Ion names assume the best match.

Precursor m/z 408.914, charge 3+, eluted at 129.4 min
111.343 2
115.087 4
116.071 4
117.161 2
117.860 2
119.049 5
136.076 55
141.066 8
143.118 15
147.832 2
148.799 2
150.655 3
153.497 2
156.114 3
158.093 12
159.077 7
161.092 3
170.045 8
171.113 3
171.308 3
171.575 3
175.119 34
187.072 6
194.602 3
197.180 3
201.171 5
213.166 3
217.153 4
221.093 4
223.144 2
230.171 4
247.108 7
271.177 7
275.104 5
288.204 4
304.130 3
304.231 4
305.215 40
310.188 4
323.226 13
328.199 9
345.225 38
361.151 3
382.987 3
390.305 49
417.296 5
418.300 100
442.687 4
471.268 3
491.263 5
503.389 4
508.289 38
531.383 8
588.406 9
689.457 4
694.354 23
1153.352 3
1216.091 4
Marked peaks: 136.076 -> imm. Y, 143.118 -> int(IG-CO), 158.093 -> y1-NH3, 159.077 -> int(GE-CO), 171.113 -> int(IG), 175.119 -> y1, 187.072 -> int(GE), 221.093 -> int(YG), 271.177 -> y2-NH3, 288.204 -> y2, 305.215 -> tag ion, 328.199 -> y3-NH3, 345.225 -> y3, 390.305 -> a1, 418.300 -> b1, 491.263 -> y4-NH3, 503.389 -> a2, 508.289 -> y4, 531.383 -> b2, 588.406 -> b3, 694.354 -> y6
Plausible peptides:
* [TMTpro]-LIGEYGLR: 0.99
PTMs: a TMTpro tag on the N-terminus; Elemental formula: C50[13C]7H94N12[15N]2O15; Cleavages seen: 7 of 7; Taxon: Mus musculus; Order not fixed by the main ion series: none

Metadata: Sample from Mus musculus. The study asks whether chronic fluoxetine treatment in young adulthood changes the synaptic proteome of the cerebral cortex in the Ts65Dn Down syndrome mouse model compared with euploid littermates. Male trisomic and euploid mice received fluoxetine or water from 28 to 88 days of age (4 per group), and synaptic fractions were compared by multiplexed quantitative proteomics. Recorded for this sample: strain: Ts65Dn x B6C3F1 offspring; material: cerebral cortex synaptic fraction; extract: Triton-insoluble synaptic fraction. Proteolysis was carried out with trypsin. The instrument in this experiment was Orbitrap Fusion.